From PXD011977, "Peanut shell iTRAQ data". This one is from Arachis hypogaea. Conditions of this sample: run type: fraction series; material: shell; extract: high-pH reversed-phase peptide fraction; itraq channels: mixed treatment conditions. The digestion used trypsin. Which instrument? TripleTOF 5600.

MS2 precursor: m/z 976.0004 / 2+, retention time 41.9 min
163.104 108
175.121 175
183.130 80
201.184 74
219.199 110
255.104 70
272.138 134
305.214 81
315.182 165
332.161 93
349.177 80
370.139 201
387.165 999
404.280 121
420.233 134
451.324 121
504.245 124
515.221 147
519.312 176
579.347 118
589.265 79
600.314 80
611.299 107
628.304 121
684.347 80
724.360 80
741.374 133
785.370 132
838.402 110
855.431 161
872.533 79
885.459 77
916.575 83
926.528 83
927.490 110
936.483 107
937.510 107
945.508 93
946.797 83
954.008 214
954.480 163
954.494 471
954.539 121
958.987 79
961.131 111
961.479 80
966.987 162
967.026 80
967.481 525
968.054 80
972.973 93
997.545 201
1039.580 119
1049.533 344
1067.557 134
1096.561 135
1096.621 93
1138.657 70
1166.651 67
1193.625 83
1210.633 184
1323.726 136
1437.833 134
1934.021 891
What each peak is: 175.121 is y1; 349.177 is y3; 785.370 is y7; 997.545 is y9; 1096.621 is y10; 1210.633 is y11; 1323.726 is y12; 272.138 is b2; 387.165 is b3; 515.221 is b4; 628.304 is b5; 741.374 is b6; 855.431 is b7; 954.494 is b8; 1166.651 is b10; 332.161 is y3-NH3; 504.245 is y5-NH3; 1193.625 is y11-NH3; 370.139 is b3-NH3; 724.360 is b6-NH3; 838.402 is b7-NH3; 936.483 is b8-H2O; 600.314 is a5; 1138.657 is a10; 967.026 is p-H2O++
Top hit: RDDQILNVLVTYTASSR (99%)
Chemical formula: C83H139N25O29; Cleavages seen: 10 of 16; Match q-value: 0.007; Order taken from the database: R1-D2, L9-V10, T11-A14